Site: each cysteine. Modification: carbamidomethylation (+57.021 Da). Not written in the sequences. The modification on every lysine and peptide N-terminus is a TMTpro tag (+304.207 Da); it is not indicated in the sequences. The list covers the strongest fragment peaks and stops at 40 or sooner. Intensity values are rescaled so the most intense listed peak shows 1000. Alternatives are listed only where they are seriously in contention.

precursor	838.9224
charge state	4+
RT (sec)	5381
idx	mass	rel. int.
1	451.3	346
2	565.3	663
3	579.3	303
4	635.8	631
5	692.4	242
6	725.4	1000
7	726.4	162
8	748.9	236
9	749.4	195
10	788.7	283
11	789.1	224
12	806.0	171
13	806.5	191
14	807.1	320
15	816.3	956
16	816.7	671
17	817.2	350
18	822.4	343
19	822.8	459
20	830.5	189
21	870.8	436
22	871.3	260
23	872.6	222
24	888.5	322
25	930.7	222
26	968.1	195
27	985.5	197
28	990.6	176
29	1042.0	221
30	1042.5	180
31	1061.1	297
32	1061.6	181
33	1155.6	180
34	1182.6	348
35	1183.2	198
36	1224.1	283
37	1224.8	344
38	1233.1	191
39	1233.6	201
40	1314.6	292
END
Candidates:
- N(deam)LHNCVNIILLADHGMDQTYCNK - 0.55
- NLHN(deam)CVNIILLADHGMDQTYCNK - 0.25
- NLHNCVN(deam)IILLADHGMDQTYCNK - 0.15
Positional isomers that this scan does not fully resolve.
Interpreted peaks (top candidate): 451.3 y1, 565.3 y2, 579.3 b7++, 635.8 b8++, 692.4 b9++, 725.4 y3, 726.4 y3 M+1, 748.9 b10++, 789.1 b18+++, 822.8 b19+++, 872.6 y12++, 888.5 y4, 985.5 y14++, 1042.0 y15++, 1061.1 b16++, 1155.6 y17++, 1182.6 b18++, 1224.1 b19-H2O++, 1233.6 b19++, 1314.6 b20++

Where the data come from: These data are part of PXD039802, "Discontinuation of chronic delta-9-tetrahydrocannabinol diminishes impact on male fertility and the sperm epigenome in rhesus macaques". The biological material was derived from Macaca mulatta. Adult male rhesus macaques consumed daily THC edibles with stepwise dose increases, then stopped THC; each animal served as its own control. Seminal fluid was sampled before THC, at moderate and heavy THC doses, and after discontinuation, and compared by TMT quantitative proteomics. The sample: run type: fraction series; material: seminal fluid; mixed conditions: pre-THC, moderate THC, heavy THC and post-discontinuation samples plus pooled reference. Proteolytic enzyme: trypsin. The mass spectrometer used for acquisition was Orbitrap Fusion. MS2 resolution: low (0.5 m/z tolerance).